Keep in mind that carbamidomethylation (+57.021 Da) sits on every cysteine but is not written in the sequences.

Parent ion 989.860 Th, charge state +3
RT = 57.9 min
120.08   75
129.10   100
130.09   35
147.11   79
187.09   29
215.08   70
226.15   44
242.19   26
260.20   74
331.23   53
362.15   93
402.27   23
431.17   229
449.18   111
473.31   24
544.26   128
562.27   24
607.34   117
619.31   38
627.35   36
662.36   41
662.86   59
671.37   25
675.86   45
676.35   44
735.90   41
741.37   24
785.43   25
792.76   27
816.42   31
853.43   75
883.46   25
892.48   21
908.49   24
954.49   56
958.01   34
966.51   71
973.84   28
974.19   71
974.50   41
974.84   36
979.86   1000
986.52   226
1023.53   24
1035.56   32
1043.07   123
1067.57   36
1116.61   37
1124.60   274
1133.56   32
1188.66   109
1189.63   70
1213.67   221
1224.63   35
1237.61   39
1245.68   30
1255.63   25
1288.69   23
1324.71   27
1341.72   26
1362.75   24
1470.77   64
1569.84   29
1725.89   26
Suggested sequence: MLFSLKYLGMTLVEQPKGEELSAAAIK
Conf.: 90%
Modifications: none; Formula: C135H223N31O39S2; Protein's organism: Homo sapiens; Measured neutral mass: 2966.558 Da; Order not shown by the fragments: M1-L2, S4-L5, T11-L12, K17-S22
Peak identities:
* 1124.60 = y21^2
* 986.52 = y19^2
* 1213.67 = y12
* 1043.07 = y20^2
* 607.34 = y12^2
* 1188.66 = y22^2
* 129.10 = y1-H2O
* 147.11 = y1
* 120.08 = immonium F
* 260.20 = y2
* 1470.77 = y14
* 662.86 = y13-NH3^2
* 331.23 = y3
* 226.15 = internal PK
* 662.36 = y13-H2O^2
* 735.90 = y14^2
* 1116.61 = y11
* 130.09 = y1-NH3
* 958.01 = y18^2
* 1035.56 = b9-H2O
* 1569.84 = y15
* 1324.71 = y13-NH3
* 1341.72 = y13
* 242.19 = y2-H2O
* 785.43 = y15^2
* 671.37 = y13^2
* 883.46 = b7
* 908.49 = y25^3
* 473.31 = y5
* 402.27 = y4
* 1288.69 = y24^2
* 892.48 = y17^2

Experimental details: The sample material stems from Homo sapiens. Fragmentation mode: HCD.